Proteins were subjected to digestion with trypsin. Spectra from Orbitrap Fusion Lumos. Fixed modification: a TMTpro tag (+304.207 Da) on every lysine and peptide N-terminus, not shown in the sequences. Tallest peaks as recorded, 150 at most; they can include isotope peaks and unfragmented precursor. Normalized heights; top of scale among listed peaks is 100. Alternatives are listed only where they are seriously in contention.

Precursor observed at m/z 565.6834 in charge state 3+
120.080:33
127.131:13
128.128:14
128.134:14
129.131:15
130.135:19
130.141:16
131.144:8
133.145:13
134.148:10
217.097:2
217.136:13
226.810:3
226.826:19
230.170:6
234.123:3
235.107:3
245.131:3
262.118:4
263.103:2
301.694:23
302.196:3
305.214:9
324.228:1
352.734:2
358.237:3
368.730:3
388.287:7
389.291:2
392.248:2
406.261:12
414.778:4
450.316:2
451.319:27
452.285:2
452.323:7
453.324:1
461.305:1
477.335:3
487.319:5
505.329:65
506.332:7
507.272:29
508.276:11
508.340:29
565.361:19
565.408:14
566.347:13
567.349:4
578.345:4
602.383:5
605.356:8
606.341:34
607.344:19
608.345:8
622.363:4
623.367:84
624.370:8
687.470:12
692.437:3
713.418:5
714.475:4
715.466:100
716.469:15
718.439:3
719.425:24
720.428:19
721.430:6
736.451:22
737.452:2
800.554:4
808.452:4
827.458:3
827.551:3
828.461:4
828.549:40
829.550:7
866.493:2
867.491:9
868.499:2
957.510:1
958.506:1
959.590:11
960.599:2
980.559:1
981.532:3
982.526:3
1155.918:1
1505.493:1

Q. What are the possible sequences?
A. TVPIIMIDGK (secure)

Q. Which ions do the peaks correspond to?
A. 715.466 b4; 623.367 y3; 505.329 b2; 828.549 b5; 606.341 y3-NH3; 508.340 y2; 451.319 y1; 719.425 y4-NH3; 736.451 y4; 607.344 y3-NH3 iso1; 720.428 y4-NH3 iso1; 130.135 tag reporter; 130.141 tag reporter; 129.131 tag reporter; 716.469 b4 iso1; 128.134 tag reporter; 128.128 tag reporter; 217.136 internal IM-CO; 127.131 tag reporter; 133.145 tag reporter; 687.470 a4; 406.261 b1; 959.590 b6; 134.148 tag reporter; 305.214 whole tag; 867.491 y5; 131.144 tag reporter; 624.370 y3 iso1; 605.356 y3-H2O; 608.345 y3-NH3 iso2; 506.332 b2 iso1; 829.550 b5 iso1; 452.323 y1 iso1; 721.430 y4-NH3 iso2; 602.383 b3; 487.319 b2-H2O; 800.554 a5; 245.131 internal IM; 718.439 y4-H2O; 368.730 y4++; 477.335 a2; 737.452 y4 iso1; 960.599 b6 iso1; 868.499 y5 iso1; 453.324 y1 iso2; 324.228 internal PII

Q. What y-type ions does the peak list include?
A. y1, y2, y3, y4 and y5.

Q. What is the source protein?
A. Glutaredoxin (AZI86_18650, A0A150WFY1), residues 57 to 66.

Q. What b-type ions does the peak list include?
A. b1, b2, b3, b4, b5 and b6.

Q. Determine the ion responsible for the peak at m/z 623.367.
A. The signal at m/z 623.367 is annotated y3: the last 3 residues (DGK), charge 1+.